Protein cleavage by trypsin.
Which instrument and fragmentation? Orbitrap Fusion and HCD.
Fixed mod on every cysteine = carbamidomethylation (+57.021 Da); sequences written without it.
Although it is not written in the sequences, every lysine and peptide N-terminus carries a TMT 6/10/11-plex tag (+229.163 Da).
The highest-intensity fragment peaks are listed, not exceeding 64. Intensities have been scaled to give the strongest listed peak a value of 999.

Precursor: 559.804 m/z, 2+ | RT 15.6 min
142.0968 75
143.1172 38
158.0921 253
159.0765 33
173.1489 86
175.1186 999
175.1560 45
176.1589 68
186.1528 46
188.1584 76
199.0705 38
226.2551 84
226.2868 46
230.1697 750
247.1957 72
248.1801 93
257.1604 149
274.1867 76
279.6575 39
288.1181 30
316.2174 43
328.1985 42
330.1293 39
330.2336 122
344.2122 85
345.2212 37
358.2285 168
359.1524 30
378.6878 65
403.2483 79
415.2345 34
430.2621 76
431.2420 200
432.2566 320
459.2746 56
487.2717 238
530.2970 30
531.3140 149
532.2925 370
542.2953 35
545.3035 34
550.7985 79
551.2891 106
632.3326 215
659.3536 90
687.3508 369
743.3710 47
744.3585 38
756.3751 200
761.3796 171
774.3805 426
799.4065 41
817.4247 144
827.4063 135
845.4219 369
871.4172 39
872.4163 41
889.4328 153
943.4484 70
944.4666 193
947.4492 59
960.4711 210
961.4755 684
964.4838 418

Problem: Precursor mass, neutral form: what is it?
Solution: 1117.593 Da, obtained as 2 × (m/z − 1.00728).

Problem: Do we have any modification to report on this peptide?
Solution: None.

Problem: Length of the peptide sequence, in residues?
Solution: Number of residues: 8.

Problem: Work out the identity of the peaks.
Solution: 175.1186 is y_1; 274.1867 is y_2; 345.2212 is y_3; 432.2566 is y_4; 632.3326 is y_6; 761.3796 is y_7; 358.2285 is b_1; 487.2717 is b_2; 687.3508 is b_4; 774.3805 is b_5; 845.4219 is b_6; 158.0921 is y_1-NH3; 257.1604 is y_2-NH3; 328.1985 is y_3-NH3; 415.2345 is y_4-NH3; 743.3710 is y_7-H2O; 744.3585 is y_7-NH3; 756.3751 is b_5-H2O; 827.4063 is b_6-H2O; 330.2336 is a_1; 459.2746 is a_2; 659.3536 is a_4; 817.4247 is a_6; 550.7985 is prec-H2O++; 551.2891 is prec-NH3++; 159.0765 is int(SA); 288.1181 is int(AES); 330.1293 is int(EAE); 230.1697 is intact tag

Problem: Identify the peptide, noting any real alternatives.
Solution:
1. QEAESAVR, probability 99%